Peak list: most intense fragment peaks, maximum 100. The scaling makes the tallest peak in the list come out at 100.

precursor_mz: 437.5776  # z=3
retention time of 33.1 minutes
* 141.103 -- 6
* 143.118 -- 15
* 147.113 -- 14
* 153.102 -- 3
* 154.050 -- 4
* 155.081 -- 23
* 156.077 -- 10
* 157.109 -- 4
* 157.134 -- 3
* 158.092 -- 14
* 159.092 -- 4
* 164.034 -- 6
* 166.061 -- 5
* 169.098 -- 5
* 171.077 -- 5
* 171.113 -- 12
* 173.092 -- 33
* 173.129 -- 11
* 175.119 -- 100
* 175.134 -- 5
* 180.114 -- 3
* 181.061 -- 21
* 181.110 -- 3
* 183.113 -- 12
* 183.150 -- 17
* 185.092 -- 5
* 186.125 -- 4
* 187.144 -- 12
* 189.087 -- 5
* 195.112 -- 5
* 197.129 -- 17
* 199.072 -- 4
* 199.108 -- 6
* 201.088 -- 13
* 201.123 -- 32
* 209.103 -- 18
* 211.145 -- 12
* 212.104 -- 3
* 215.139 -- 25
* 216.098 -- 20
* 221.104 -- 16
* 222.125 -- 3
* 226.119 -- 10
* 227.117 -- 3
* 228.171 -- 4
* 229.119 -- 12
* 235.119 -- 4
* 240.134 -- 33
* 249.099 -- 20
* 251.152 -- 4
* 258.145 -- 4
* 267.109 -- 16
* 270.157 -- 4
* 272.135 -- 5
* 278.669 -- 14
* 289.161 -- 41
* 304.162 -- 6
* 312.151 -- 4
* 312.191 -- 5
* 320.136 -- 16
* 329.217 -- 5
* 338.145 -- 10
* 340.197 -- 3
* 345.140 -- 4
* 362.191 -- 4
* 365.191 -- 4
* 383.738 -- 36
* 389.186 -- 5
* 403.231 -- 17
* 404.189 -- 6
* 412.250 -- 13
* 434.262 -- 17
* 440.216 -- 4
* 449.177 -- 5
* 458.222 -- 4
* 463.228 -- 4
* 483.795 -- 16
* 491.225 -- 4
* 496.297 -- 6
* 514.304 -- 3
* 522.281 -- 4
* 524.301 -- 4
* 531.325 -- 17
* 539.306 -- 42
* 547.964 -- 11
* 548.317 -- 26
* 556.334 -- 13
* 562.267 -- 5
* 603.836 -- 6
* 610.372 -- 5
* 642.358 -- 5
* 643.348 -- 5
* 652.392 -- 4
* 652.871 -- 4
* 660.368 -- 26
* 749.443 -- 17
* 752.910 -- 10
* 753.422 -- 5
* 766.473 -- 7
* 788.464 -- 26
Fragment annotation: 175.119: y1, 556.334: y4, 278.669: y4++, 766.473: y6, 383.738: y6++, 434.262: y7++, 483.795: y8++, 548.317: y9++, 216.098: b2, 345.140: b3, 157.109: y1-H2O, 158.092: y1-NH3, 539.306: y4-NH3, 270.157: y4-NH3++, 652.392: y5-NH3, 749.443: y6-NH3, 603.836: y10-NH3++, 199.072: b2-NH3, 312.191: int. TPL, 458.222: int. QEVT
Peptide candidates:
#1 SQEVTPLPQRR (0.99)
Mods: none; Chemical formula: C55H95N19O18; Matched intensity: 31%; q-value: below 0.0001; Source protein: Envoplakin (EVPL, F6PPS7); Protein positions: 399-409; Organism: Equus caballus; Observed mass: 1309.711 Da; Order not fixed by the main ion series: S1-Q2, P6-L7, P8-R10

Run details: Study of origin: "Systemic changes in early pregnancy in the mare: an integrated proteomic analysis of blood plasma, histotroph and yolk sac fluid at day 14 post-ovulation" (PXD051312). Organism: Equus caballus. Enzyme used for proteolysis: trypsin. The fragments were produced by HCD.